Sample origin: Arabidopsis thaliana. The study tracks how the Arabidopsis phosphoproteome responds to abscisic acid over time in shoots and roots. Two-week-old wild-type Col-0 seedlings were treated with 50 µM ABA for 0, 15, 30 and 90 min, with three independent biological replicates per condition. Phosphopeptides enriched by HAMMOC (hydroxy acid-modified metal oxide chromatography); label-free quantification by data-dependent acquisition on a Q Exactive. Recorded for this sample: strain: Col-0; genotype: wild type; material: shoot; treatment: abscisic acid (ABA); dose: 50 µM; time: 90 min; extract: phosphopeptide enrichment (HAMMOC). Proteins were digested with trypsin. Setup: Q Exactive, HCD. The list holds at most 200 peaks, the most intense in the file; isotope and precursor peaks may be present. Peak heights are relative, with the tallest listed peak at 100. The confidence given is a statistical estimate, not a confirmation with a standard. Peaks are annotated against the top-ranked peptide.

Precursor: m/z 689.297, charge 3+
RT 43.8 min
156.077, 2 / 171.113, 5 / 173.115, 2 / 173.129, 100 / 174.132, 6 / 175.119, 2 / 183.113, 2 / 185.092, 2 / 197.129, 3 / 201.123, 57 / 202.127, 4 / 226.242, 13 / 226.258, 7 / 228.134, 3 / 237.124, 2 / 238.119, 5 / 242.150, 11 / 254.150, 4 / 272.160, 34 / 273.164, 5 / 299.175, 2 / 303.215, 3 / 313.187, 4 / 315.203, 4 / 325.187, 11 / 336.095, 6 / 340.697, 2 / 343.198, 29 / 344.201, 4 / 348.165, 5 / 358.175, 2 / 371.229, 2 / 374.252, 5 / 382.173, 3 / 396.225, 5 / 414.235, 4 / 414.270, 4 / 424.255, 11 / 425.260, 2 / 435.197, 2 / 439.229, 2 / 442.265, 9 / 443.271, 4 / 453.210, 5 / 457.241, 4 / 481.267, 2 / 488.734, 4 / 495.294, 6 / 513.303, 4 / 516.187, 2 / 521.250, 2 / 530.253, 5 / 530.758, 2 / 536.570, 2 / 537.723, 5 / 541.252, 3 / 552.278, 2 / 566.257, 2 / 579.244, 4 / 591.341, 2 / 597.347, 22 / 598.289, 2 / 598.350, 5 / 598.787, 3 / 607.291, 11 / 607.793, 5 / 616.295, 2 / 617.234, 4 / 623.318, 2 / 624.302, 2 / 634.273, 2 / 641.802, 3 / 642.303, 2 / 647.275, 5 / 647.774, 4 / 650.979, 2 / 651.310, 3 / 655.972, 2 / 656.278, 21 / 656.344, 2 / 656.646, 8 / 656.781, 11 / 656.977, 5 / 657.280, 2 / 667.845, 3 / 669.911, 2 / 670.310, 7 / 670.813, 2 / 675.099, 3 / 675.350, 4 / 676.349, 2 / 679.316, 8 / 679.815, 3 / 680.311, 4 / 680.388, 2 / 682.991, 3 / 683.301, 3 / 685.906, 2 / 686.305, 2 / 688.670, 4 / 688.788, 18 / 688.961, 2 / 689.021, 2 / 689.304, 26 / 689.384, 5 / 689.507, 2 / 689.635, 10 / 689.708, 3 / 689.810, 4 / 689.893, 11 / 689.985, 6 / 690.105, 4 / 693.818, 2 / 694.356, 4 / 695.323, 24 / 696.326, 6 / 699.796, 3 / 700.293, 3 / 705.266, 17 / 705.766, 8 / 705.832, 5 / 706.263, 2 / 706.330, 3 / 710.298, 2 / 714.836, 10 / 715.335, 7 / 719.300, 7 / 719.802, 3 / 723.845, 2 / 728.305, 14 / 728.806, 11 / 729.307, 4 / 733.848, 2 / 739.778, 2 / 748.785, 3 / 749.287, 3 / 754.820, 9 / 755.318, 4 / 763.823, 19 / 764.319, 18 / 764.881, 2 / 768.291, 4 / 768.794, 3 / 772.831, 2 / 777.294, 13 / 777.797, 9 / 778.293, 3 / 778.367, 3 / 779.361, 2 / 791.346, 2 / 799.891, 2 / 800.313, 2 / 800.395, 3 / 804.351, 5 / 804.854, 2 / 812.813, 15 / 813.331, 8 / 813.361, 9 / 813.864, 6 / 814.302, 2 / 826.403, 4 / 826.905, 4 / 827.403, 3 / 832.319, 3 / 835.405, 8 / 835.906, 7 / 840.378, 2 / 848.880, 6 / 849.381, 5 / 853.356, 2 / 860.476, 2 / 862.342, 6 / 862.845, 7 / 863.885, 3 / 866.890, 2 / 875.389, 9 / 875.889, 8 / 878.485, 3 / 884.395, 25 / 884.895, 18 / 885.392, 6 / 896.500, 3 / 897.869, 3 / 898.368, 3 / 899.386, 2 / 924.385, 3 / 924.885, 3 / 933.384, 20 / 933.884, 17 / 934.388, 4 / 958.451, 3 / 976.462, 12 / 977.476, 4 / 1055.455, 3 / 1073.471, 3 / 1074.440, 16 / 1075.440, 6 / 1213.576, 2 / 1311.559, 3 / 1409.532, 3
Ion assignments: 171.113: internal VA; 173.129: a2; 174.132: a2 iso1; 183.113: b2-18; 185.092: internal SP; 201.123: b2; 202.127: b2 iso1; 228.134: internal VAG; 242.150: internal VAA; 254.150: b3-18; 272.160: b3; 273.164: b3 iso1; 299.175: y6-98^2; 303.215: y2; 313.187: internal AAVA; 315.203: a4; 325.187: b4-18; 336.095: internal PGT(ph); 343.198: b4; 344.201: b4 iso1; 348.165: y6^2; 374.252: y3; 414.270: a5; 424.255: b5-18; 425.260: b5-18 iso1; 442.265: b5; 443.271: b5 iso1; 488.734: y9-98^2; 495.294: b6-18; 513.303: b6; 537.723: y9^2; 541.252: y4; 579.244: y10-98^2; 597.347: y6-98; 598.350: y6-98 iso1; 656.278: y12-98^2; 656.781: y12-98^2 iso1; 657.280: y12-98^2 iso2; 695.323: y6; 696.326: y6 iso1; 699.796: y13-98^2; 700.293: y13-98^2 iso1; 705.266: y12^2; 705.766: y12^2 iso1; 706.263: y12^2 iso2; 728.305: y14-98^2; 728.806: y14-98^2 iso1; 729.307: y14-98^2 iso2; 739.778: y13-18^2; 748.785: y13^2; 749.287: y13^2 iso1; 763.823: y15-98^2; 764.319: y15-98^2 iso1; 768.291: y14-18^2; 768.794: y14-18^2 iso1; 777.294: y14^2; 777.797: y14^2 iso1; 778.293: y14^2 iso2; 778.367: y7-98; 812.813: y15^2; 813.361: y16-98^2; 813.864: y16-98^2 iso1; 848.880: y17-98^2; 849.381: y17-98^2 iso1; 862.342: y16^2; 862.845: y16^2 iso1; 884.395: y18-98^2; 884.895: y18-98^2 iso1; 885.392: y18-98^2 iso2; 897.869: y17^2; 898.368: y17^2 iso1; 924.385: y18-18^2; 924.885: y18-18^2 iso1; 933.384: y18^2; 933.884: y18^2 iso1; 934.388: y18^2 iso2; 976.462: y9-98; 1074.440: y9; 1075.440: y9 iso1; 1311.559: y12-98; 1409.532: y12
Peptide: TVAAVAGSPGT(ph)PTT(ph)PGS(ph)ARK, fairly high or TVAAVAGSPGT(ph)PT(ph)TPGS(ph)ARK, very low
Same sequence; the site is what is uncertain.
Formula: C77H135N24O36P3
Share of listed intensity explained: 62%
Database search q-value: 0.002
Measured neutral mass: 2064.869 Da